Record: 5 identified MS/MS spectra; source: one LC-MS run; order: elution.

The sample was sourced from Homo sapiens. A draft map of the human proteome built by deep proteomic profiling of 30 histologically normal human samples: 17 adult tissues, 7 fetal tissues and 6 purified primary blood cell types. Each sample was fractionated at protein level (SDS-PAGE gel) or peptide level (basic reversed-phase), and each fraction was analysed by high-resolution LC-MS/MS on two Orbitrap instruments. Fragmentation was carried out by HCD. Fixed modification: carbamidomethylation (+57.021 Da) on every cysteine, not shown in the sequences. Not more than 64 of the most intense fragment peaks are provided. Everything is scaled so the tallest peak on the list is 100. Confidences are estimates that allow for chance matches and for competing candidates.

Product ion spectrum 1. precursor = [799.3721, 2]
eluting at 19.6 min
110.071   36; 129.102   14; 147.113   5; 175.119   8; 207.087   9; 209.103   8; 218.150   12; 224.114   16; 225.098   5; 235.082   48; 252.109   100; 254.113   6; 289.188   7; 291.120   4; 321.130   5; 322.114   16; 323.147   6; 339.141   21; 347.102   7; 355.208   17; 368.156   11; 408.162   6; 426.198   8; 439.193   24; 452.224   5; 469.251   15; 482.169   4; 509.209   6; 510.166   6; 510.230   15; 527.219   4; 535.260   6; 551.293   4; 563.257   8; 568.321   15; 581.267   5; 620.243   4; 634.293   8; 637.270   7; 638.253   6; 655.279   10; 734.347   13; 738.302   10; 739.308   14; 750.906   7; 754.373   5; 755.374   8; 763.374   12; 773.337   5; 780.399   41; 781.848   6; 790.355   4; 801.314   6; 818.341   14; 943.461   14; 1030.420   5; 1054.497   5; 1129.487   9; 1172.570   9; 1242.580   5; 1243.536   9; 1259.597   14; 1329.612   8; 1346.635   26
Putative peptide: NHSSTQYPDVNHAK
Match confidence: 99%
Calculated mass: 1596.7281 Da
Share of listed intensity explained: 77%
Measured neutral mass: 1596.730 Da
Interpreted peaks: 110.071 imm(H), 129.102 y1-H2O, 147.113 y1, 207.087 int HS-H2O, 209.103 int HA, 218.150 y2, 224.114 a2, 225.098 int HS, 235.082 b2-NH3, 252.109 b2, 321.130 b3-H2O, 322.114 b3-NH3, 323.147 int NHA, 339.141 b3, 355.208 y3, 408.162 b4-H2O, 426.198 int PDVN, 452.224 y4-NH3, 469.251 y4, 509.209 b5-H2O, 527.219 b5, 551.293 y5-NH3, 563.257 int PDVNH, 568.321 y5, 634.293 int PDVNHA, 637.270 b6-H2O, 638.253 b6-NH3, 655.279 b6, 763.374 y7-NH3, 780.399 y7, 801.314 b7-NH3, 818.341 b7, 943.461 y8, 1030.420 b9, 1054.497 y9-NH3, 1129.487 b10, 1172.570 y10, 1242.580 y11-NH3, 1243.536 b11, 1259.597 y11, 1329.612 y12-NH3, 1346.635 y12

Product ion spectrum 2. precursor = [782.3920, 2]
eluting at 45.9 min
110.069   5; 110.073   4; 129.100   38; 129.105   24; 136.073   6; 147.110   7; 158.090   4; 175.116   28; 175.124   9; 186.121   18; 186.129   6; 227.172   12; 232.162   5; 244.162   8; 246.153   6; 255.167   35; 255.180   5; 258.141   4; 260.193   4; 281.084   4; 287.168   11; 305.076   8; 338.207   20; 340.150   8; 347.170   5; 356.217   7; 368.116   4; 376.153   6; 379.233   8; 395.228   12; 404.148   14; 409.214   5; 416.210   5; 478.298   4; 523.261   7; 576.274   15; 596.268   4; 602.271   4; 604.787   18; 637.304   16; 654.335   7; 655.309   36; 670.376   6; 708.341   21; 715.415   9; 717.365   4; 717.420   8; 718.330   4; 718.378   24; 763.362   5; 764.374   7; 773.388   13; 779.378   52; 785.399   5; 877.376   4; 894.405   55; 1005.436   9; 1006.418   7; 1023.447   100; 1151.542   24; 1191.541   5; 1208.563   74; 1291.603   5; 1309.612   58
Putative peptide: [+42.0106]-LLSGKEDAANNYAR
Match confidence: 99%
Calculated mass: 1562.7689 Da
Share of listed intensity explained: 55%
Measured neutral mass: 1562.769 Da
Interpreted peaks: 136.073 imm(Y), 158.090 y1-NH3, 175.116 y1, 246.153 y2, 338.207 b3-H2O, 356.217 b3, 395.228 b4-H2O, 409.214 y3, 523.261 y4, 576.274 y10^2, 596.268 y11-NH3^2, 604.787 y11^2, 637.304 y5, 670.376 b6, 708.341 y6, 773.388 parent-H2O^2, 779.378 y7, 785.399 b7, 877.376 y8-NH3, 894.405 y8, 1005.436 y9-H2O, 1006.418 y9-NH3, 1023.447 y9, 1151.542 y10, 1191.541 y11-NH3, 1208.563 y11

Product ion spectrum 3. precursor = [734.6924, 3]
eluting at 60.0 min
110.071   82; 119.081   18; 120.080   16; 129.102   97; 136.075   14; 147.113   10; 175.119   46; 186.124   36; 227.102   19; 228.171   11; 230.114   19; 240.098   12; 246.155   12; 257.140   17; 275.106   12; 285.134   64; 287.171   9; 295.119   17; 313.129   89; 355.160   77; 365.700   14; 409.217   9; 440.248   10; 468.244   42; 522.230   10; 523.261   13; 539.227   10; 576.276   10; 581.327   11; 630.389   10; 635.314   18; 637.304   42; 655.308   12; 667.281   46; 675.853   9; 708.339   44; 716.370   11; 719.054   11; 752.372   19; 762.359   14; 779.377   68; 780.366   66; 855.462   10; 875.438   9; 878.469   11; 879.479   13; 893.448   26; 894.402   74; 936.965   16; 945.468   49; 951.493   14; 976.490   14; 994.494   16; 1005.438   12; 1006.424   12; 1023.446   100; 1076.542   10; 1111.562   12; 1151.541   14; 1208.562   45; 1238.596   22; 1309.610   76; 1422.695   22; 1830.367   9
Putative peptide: [+42.0106]-FHPEQLLSGKEDAANNYAR
Match confidence: 99%
Calculated mass: 2201.0501 Da
Share of listed intensity explained: 45%
Measured neutral mass: 2201.055 Da
Interpreted peaks: 110.071 imm(H), 120.080 imm(F), 136.075 imm(Y), 175.119 y1, 246.155 y2, 355.160 int PEQ, 409.217 y3, 468.244 int PEQL, 523.261 y4, 576.276 y10^2, 581.327 int PEQLL, 637.304 y5, 708.339 y6, 752.372 y14-H2O^2, 779.377 y7, 894.402 y8, 976.490 b8-H2O, 994.494 b8, 1005.438 y9-H2O, 1006.424 y9-NH3, 1023.446 y9, 1151.541 y10, 1208.562 y11

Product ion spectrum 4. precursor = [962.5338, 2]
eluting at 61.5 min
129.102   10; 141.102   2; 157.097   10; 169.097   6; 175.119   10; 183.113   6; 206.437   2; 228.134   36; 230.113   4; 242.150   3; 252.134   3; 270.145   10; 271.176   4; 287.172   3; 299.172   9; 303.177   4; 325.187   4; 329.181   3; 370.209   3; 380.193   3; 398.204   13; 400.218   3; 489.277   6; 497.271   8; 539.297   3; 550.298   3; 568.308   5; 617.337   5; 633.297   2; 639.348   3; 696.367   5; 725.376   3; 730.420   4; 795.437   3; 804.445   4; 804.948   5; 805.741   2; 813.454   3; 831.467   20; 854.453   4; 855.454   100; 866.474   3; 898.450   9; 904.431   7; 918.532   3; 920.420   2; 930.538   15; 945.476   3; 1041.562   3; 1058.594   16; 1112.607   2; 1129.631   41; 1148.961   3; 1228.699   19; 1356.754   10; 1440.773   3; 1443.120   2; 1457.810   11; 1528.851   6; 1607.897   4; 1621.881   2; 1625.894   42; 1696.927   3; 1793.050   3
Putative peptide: GVAAPATQVAQVTLQSVQR
Match confidence: 99%
Calculated mass: 1923.0538 Da
Share of listed intensity explained: 69%
Measured neutral mass: 1923.053 Da
Interpreted peaks: 129.102 a2, 141.102 int AP-CO, 157.097 b2, 169.097 int AP, 175.119 y1, 228.134 b3, 230.113 int TQ, 242.150 int LQ, 252.134 int PAT-H2O, 270.145 int PAT, 271.176 a4, 299.172 b4, 303.177 y2, 329.181 int TQV, 398.204 int PATQ, 400.218 int ATQV, 489.277 y4, 497.271 int PATQV, 550.298 b7-H2O, 568.308 b7, 617.337 y5, 696.367 b8, 730.420 y6, 795.437 b9, 804.445 y15-H2O^2, 804.948 y15-H2O^2 13C, 813.454 y15^2, 831.467 y7, 866.474 b10, 930.538 y8, 1041.562 y9-NH3, 1058.594 y9, 1112.607 y10-NH3, 1129.631 y10, 1228.699 y11, 1356.754 y12, 1440.773 y13-NH3, 1457.810 y13, 1528.851 y14, 1607.897 y15-H2O, 1621.881 b17, 1625.894 y15, 1696.927 y16

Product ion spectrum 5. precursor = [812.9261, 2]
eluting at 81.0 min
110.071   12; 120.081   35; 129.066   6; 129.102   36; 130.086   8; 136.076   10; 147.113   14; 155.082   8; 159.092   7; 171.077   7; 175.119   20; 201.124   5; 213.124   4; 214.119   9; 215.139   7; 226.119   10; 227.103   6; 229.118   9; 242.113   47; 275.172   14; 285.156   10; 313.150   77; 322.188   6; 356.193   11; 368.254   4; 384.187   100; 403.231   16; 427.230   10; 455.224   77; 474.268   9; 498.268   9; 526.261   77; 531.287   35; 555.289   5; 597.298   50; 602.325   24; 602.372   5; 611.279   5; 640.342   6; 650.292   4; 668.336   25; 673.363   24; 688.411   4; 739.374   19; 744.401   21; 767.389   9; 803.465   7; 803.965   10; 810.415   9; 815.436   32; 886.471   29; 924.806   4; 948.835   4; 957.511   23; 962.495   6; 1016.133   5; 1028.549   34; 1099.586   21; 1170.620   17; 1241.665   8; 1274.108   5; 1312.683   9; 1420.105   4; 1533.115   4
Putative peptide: [+42.0106]-GAAAAAAAAAAGAGLQNQK
Match confidence: 95%
Calculated mass: 1623.8329 Da
Share of listed intensity explained: 68%
Measured neutral mass: 1623.838 Da
Interpreted peaks: 129.066 int AG, 129.102 y1-H2O, 130.086 y1-NH3, 147.113 y1, 171.077 b2, 214.119 a3, 242.113 b3, 275.172 y2, 285.156 a4, 313.150 b4, 356.193 a5, 384.187 b5, 427.230 a6, 455.224 b6, 498.268 a7, 526.261 b7, 597.298 b8, 640.342 a9, 668.336 b9, 739.374 b10, 810.415 b11, 815.436 y8, 886.471 y9, 957.511 y10, 1028.549 y11, 1099.586 y12, 1170.620 y13, 1241.665 y14